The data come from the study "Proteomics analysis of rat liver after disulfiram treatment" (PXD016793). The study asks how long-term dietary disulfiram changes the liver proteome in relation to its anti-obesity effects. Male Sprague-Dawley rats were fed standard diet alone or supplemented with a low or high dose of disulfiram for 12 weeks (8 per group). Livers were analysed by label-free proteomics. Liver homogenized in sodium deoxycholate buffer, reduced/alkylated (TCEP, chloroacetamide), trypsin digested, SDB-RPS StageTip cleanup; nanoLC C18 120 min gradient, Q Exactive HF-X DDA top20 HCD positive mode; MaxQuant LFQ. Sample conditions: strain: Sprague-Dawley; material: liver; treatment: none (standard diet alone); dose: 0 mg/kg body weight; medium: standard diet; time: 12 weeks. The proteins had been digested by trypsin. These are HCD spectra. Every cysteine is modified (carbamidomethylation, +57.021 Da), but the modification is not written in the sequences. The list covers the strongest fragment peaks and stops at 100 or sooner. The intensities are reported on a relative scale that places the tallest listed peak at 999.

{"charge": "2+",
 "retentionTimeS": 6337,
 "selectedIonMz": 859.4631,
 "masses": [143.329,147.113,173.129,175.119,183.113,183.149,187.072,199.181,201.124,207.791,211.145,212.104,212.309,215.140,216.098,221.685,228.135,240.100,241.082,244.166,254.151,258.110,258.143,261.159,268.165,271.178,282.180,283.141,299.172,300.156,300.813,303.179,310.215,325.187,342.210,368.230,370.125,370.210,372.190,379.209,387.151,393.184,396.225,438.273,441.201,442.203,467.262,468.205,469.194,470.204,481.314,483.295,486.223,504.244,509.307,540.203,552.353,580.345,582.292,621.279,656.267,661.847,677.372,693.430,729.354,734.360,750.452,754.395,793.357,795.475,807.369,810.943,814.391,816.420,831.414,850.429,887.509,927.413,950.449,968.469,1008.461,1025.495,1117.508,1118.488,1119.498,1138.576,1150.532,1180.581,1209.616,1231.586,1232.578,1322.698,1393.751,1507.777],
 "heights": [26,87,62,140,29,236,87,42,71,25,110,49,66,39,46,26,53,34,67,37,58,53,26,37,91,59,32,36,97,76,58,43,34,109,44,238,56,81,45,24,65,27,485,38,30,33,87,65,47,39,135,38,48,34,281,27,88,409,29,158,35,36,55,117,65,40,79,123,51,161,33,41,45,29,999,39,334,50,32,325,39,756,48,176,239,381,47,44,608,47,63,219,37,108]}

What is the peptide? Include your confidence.
PLGGAIALGHPLGCTGAR
Confidence in the match: secure, 99%
Could also be: none found

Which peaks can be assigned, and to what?
175.119 → y1+
183.149 → a2+
211.145 → b2+
228.135 → internal-LGG
268.165 → b3+
299.172 → internal-LGGA
303.179 → y3+
325.187 → b4+
368.230 → a5+
379.209 → internal-ALGH
396.225 → b5+
481.314 → a6+
504.244 → y10-H2O++
509.307 → b6+
552.353 → a7+
580.345 → b7+
621.279 → y6+
661.847 → y13++
693.430 → b8+
734.360 → y7+
750.452 → b9+
754.395 → y16++
810.943 → y17++
814.391 → y8-NH3+
831.414 → y8+
887.509 → b10+
968.469 → y9+
1008.461 → y10-NH3+
1025.495 → y10+
1138.576 → y11+
1209.616 → y12+
1322.698 → y13+
1393.751 → y14+
1507.777 → y16+

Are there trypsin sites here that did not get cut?
There are none.

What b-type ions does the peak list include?
b2, b3, b4, b5, b6, b7, b8, b9 and b10.